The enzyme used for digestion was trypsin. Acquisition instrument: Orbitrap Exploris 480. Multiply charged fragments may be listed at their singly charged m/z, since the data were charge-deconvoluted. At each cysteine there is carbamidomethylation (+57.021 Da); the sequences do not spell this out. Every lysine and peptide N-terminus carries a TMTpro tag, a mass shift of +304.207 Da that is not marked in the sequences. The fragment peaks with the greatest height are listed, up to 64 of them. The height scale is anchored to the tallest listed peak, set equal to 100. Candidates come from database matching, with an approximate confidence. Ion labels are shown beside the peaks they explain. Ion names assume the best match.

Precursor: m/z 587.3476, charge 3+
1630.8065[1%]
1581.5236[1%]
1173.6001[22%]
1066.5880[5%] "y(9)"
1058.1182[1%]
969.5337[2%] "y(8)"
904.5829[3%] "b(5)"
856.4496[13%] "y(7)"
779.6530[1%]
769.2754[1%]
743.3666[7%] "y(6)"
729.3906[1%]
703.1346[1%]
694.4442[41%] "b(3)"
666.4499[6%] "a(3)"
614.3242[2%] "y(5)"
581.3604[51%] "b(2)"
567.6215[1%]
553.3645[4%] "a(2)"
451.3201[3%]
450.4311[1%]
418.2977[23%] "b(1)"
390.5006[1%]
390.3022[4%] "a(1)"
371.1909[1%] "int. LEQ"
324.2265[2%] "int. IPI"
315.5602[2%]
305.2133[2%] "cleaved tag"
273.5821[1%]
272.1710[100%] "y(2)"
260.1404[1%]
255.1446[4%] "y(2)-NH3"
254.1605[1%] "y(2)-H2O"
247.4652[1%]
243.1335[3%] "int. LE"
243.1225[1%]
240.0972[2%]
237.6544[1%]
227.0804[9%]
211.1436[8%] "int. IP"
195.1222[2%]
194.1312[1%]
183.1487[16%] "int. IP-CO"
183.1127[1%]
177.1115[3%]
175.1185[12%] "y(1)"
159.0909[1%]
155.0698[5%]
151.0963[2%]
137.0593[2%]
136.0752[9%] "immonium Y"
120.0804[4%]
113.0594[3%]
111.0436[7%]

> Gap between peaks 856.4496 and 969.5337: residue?
The step is 113.0841; leucine or isoleucine (L/I) has residue mass 113.0841 and matches it.

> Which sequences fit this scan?
LYIPILEQVDPR, probability 99%

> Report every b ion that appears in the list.
b1, b2, b3 and b5.

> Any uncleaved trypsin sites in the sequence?
No missed cleavages.